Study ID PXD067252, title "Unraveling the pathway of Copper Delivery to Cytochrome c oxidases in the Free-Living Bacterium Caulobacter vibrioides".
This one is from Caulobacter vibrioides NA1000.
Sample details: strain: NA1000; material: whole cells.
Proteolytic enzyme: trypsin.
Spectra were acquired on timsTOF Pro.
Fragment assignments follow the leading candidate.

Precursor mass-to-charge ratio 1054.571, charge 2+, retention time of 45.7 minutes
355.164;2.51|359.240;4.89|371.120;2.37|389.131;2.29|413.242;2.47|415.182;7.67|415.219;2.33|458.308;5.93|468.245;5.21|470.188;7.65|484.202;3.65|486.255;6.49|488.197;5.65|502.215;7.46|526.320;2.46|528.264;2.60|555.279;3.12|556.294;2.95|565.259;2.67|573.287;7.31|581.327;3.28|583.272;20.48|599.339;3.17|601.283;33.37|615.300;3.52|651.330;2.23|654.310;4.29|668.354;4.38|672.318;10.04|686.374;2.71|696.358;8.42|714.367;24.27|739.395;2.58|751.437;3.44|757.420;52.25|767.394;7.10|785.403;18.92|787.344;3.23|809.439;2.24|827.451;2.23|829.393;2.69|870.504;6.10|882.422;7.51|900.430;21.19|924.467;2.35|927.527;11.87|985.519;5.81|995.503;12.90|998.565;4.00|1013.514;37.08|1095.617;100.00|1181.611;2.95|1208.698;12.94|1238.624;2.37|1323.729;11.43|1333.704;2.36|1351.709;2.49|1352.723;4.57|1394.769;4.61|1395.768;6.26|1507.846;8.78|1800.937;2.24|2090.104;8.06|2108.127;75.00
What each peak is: y3 at 359.240; int DADS at 389.131; int LADL at 413.242; b4 at 415.182; int DSVL at 415.219; y4 at 458.308; b5-H2O at 484.202; b5 at 502.215; a6 at 573.287; b6-H2O at 583.272; b6 at 601.283; a7 at 686.374; b7-H2O at 696.358; b7 at 714.367; y7 at 757.420; b8-H2O at 767.394; b8 at 785.403; y8 at 870.504; b9-H2O at 882.422; b9 at 900.430; y9 at 927.527; a10 at 985.519; b10-H2O at 995.503; y10 at 998.565; b10 at 1013.514; y11 at 1095.617; b12 at 1181.611; y12 at 1208.698; b13 at 1238.624; y13 at 1323.729; b14-H2O at 1333.704; b14 at 1351.709; y14 at 1394.769; y14 isotope at 1395.768; y15 at 1507.846; prec at 2108.127
Candidate: LDADSVLADLPAGLPSDVLAR (secure)
Monoisotopic mass: 2107.1161 Da
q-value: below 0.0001
Species: Caulobacter vibrioides
Neutral mass: 2107.127 Da
Order taken from the database: L1-D4, P15-D17, L19-R21